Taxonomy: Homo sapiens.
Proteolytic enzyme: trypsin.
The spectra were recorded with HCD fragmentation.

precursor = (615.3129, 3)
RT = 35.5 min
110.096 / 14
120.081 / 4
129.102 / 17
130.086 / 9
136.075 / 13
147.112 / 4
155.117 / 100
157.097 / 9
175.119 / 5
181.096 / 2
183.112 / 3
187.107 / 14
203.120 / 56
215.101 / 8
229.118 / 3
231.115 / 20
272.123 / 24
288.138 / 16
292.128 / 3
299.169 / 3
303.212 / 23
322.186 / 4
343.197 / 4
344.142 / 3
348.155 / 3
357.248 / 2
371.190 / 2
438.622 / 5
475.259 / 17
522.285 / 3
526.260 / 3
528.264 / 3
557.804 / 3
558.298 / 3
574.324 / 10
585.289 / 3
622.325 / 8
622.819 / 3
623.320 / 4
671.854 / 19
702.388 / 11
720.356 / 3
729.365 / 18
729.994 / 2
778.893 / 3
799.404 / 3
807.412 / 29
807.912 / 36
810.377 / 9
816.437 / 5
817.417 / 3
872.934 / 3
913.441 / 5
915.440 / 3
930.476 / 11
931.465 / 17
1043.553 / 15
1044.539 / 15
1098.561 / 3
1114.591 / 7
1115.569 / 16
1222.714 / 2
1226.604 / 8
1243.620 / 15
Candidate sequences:
  VMGVDVQ[+0.9840]ALNNQVGDRK	confident, 99%
Mods: deamidation on Q7
Chemical formula: C76H130N24O27S
Precursor error: -4.8 ppm
Matched intensity: 64%
Cleavages seen: 15 of 16
From protein: RIB43A-like with coiled-coils protein 1 (RIBC1, Q8N443)
Residues: 37-53
Organism: Homo sapiens
Fragment annotation: y1-H2O (129.102) | y1-NH3 (130.086) | y1 (147.112) | internal GV (157.097) | internal VD-CO (187.107) | a2 (203.120) | internal VD (215.101) | internal VQ[+0.9840] (229.118) | b2 (231.115) | internal GVD (272.123) | b3 (288.138) | internal ALN (299.169) | y2 (303.212) | internal DVQ[+0.9840] (344.142) | internal GVDV (371.190) | y4 (475.259) | y9++ (522.285) | y10++ (557.804) | y5 (574.324) | y11++ (622.325) | y12++ (671.854) | y6 (702.388) | y13-H2O++ (720.356) | y13++ (729.365) | y14++ (778.893) | y7-NH3 (799.404) | y15++ (807.412) | y15++ isotope (807.912) | y7 (816.437) | y16++ (872.934) | y8-NH3 (913.441) | y8 (930.476) | y9 (1043.553) | y10 (1114.591) | y11-NH3 (1226.604) | y11 (1243.620)